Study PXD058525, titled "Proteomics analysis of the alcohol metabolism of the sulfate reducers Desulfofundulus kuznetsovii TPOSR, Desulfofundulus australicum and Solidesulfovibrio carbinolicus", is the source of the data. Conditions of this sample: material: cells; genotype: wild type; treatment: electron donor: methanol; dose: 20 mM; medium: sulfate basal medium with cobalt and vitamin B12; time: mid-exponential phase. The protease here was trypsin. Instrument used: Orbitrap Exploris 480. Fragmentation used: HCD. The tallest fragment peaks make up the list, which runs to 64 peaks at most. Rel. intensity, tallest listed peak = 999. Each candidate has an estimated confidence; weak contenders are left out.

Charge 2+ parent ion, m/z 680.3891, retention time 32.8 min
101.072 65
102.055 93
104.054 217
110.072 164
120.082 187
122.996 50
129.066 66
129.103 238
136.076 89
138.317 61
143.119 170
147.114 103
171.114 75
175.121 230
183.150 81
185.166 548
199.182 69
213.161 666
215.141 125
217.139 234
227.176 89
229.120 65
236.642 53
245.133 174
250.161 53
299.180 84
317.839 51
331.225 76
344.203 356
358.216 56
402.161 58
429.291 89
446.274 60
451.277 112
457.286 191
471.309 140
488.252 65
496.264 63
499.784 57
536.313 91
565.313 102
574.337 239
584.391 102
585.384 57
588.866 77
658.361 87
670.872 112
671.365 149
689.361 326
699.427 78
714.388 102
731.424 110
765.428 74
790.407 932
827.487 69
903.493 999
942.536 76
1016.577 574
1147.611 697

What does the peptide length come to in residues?
The peptide is 12 residues long.

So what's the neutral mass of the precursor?
1358.764 Da, found by subtracting 1.00728 from the m/z and multiplying the difference by 2.

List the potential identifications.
{"LVMLLTDQASIR": "99%"}

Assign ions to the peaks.
m/z 175.121: y1 +R
m/z 446.274: y4 +ASI
m/z 574.337: y5 +Q
m/z 689.361: y6 +D
m/z 790.407: y7 +T
m/z 903.493: y8 +L
m/z 1016.577: y9 +L
m/z 1147.611: y10 +M
m/z 213.161: b2 +LV
m/z 344.203: b3 +M
m/z 457.286: b4 +L
m/z 499.784: y9-H2O²⁺
m/z 565.313: y10-H2O²⁺
m/z 185.166: a2
m/z 429.291: a4
m/z 199.182: int(LL-CO)
m/z 215.141: int(LT)
m/z 217.139: int(ML-CO)
m/z 227.176: int(LL)
m/z 245.133: int(ML)
m/z 358.216: int(MLL)
m/z 402.161: int(DQAS)
m/z 101.072: immonium Q
m/z 104.054: immonium M

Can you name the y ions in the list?
y1, y4, y5, y6, y7, y8, y9 and y10.

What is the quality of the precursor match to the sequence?
The calculated m/z equals 680.3869; accordingly, the error equals +3.3 ppm.

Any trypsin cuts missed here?
Missed sites: 0.